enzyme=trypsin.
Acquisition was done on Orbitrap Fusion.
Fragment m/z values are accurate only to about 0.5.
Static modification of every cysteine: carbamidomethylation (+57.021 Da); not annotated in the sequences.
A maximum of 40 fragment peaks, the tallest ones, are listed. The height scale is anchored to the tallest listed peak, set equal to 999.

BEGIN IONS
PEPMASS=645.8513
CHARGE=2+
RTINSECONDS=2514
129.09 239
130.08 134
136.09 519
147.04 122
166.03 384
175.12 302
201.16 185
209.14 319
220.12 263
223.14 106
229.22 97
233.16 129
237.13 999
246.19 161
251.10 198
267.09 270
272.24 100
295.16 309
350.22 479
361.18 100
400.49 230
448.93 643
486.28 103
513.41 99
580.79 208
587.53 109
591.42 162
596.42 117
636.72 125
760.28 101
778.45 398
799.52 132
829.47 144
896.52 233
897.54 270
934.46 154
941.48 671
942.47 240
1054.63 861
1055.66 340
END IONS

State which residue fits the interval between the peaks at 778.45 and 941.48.
The gap amounts to 163.03; the matching residue is tyrosine (Y) at residue mass 163.06.

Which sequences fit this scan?
VHLYGGYNVIR - almost certain

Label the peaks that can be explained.
b2 (237.13), y9 (1054.63), y8 (941.48), imm. Y (136.09), b3 (350.22), y7 (778.45), y9+i (1055.66), a2 (209.14), y1 (175.12), b2-17 (220.12), y8+i (942.47), precursor-18(2+) (636.72), y10(2+) (596.42), y6(2+) (361.18), b4 (513.41)

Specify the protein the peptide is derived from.
Short-chain dehydrogenase/reductase SDR (MSMEI_0093, I7F4L2), residues 121 to 131; it is shared, with other genes numbering 1.

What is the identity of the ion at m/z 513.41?
The ion b4 accounts for m/z 513.41: the first 4 residues (VHLY), charge 1+.

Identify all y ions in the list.
y1, y6, y7, y8, y9 and y10.

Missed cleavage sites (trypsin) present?
None were missed.